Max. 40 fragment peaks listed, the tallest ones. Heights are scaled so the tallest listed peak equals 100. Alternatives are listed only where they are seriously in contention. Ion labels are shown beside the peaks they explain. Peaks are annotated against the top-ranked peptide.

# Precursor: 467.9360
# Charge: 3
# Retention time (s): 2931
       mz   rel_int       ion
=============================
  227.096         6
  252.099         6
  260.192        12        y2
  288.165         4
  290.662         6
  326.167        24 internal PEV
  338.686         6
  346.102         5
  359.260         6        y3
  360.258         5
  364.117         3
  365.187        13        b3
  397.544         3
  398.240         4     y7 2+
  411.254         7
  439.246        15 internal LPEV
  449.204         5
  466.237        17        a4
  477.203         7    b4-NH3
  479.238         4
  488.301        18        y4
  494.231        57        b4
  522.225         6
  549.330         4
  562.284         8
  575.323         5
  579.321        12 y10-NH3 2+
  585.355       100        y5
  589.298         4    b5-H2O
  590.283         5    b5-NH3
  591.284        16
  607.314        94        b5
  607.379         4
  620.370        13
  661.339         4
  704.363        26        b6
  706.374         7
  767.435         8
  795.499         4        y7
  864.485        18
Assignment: INHELPLPEVLK - 0.65; else INHELPIPEVLK - 0.35
Mass alone cannot separate the I and L versions.

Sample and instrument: Cleavage enzyme: trypsin.